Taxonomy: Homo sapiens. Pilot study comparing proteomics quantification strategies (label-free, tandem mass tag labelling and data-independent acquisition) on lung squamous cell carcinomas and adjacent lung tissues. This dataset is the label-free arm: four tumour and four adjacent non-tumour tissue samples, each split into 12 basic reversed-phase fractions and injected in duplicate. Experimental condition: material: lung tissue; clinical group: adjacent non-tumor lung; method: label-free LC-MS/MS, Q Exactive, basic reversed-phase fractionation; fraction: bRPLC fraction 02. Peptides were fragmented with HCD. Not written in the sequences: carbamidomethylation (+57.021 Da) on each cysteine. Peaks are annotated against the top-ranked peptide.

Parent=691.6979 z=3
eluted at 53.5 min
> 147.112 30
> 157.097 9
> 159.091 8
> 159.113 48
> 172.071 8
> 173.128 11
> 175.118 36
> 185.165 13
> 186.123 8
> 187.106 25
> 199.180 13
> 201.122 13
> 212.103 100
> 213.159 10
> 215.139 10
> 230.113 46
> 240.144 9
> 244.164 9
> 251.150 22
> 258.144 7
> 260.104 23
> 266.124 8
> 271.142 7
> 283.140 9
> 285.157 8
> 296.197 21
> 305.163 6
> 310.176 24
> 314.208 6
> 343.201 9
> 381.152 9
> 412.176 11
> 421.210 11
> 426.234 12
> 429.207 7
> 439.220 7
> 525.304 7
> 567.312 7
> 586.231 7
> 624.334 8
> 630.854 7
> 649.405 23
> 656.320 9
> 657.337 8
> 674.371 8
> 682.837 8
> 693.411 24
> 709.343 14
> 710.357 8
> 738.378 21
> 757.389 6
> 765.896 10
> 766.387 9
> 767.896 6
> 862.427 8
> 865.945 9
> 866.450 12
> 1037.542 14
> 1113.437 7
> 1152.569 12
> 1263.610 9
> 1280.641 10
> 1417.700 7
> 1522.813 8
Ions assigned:
147.112 → y1 +K
310.176 → y2 +Y
439.220 → y3 +E
567.312 → y4 +K
624.334 → y5 +G
738.378 → y6 +N
426.234 → y7 2+ +L
1037.542 → y8 +W
1152.569 → y9 +D
1280.641 → y10 +Q
1417.700 → y11 +H
709.343 → y11 2+
765.896 → y12 2+ +L
865.945 → y14 2+ +TV
230.113 → b2 +(carb)-SV
343.201 → b3 +L
421.210 → y3-H2O
1263.610 → y10-NH3
212.103 → b2-H2O
525.304 → b5-H2O
172.071 → int. NG
173.128 → int. TV-CO
185.165 → int. VL-CO
186.123 → int. GK
201.122 → int. TV
213.159 → int. VL
215.139 → int. LT
251.150 → int. LH
258.144 → int. KE
266.124 → int. HQ
285.157 → int. LNG
296.197 → int. VLT-H2O
314.208 → int. VLT
381.152 → int. HQD
429.207 → int. NGKE
159.091 → imm. W
866.450 → y14 2+ isotope
Putative IDs:
* (carb)-SVLTVLHQDWLNGKEYK	99%
Mods: carbamylation on the N-terminus | Chemical formula: C94H145N25O28 | Theoretical neutral mass: 2072.0691 Da | Error: +1.3 ppm | Intensity explained: 61% | Cleavages seen: 14 of 16 | Measured neutral mass: 2072.072 Da